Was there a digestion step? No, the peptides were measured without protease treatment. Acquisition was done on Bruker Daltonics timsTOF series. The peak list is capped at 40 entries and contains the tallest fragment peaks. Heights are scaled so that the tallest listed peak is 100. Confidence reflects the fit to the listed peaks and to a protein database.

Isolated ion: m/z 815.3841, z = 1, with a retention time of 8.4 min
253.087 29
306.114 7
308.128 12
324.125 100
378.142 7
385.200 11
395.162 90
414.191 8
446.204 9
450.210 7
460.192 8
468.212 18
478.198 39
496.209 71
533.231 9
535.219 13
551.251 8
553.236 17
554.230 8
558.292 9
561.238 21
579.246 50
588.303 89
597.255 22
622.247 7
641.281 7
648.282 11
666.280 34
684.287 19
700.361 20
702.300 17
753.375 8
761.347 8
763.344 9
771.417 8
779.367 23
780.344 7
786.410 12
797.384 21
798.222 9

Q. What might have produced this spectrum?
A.
#1 DHAATTSL (prob. 99%)

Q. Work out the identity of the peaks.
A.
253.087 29 b2
306.114 7 unknown
308.128 12 unknown
324.125 100 b3
378.142 7 unknown
385.200 11 unknown
395.162 90 b4
414.191 8 unknown
446.204 9 unknown
450.210 7 unknown
460.192 8 unknown
468.212 18 a5
478.198 39 b5-H2O
496.209 71 b5
533.231 9 unknown
535.219 13 unknown
551.251 8 unknown
553.236 17 unknown
554.230 8 unknown
558.292 9 unknown
561.238 21 unknown
579.246 50 b6-H2O
588.303 89 unknown
597.255 22 b6
622.247 7 unknown
641.281 7 unknown
648.282 11 unknown
666.280 34 b7-H2O
684.287 19 b7
700.361 20 y7
702.300 17 unknown
753.375 8 unknown
761.347 8 unknown
763.344 9 unknown
771.417 8 unknown
779.367 23 unknown
780.344 7 unknown
786.410 12 unknown
797.384 21 unknown
798.222 9 unknown

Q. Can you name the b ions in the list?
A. b2, b3, b4, b5, b6 and b7.

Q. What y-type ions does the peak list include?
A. y7.

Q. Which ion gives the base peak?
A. The m/z 324.125 peak is b3, meaning the first 3 residues (DHA), charge 1+.

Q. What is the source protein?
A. Hypoxia-inducible factor 1-alpha (HIF1A, Q16665), residues 743 to 750.